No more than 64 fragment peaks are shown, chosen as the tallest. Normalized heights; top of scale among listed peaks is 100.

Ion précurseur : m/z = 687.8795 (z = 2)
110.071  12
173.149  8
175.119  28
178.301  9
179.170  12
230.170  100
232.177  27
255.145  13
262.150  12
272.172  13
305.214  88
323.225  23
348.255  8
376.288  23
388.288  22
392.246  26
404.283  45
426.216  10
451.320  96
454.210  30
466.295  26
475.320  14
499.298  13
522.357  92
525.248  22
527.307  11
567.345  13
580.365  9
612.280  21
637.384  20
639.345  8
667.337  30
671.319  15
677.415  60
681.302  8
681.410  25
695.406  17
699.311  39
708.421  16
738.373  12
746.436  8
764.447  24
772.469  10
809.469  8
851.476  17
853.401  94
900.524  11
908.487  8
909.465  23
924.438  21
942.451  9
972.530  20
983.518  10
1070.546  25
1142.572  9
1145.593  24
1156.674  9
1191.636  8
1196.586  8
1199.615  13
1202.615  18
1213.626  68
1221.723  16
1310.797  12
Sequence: [TMTpro]-SGW[Dioxidation]ADAK[TMTpro] [probable]
Modified residues: a TMTpro tag on the N-terminus, dioxidation on W3 and a TMTpro tag on K7
Monoisotopic mass: 1373.7436 Da
Precursor mass error: +0.6 ppm
Intensity explained: 35%
Cleavages seen: 5 of 6
Matched peaks: 451.320 (y1), 522.357 (y2), 637.384 (y3), 708.421 (y4), 983.518 (y6), 392.246 (b1), 667.337 (b3), 738.373 (b4), 853.401 (b5), 924.438 (b6), 908.487 (y5-H2O), 909.465 (y5-NH3), 639.345 (a3), 305.214 (whole tag)

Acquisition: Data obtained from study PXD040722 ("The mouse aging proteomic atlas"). The analysed material came from Mus musculus. Experimental condition: strain: C57BL/6J; genotype: wild type; mixed in run: ages 6, 15, 24 and 30 months. Proteolysis: trypsin. Which instrument? Orbitrap Fusion Lumos.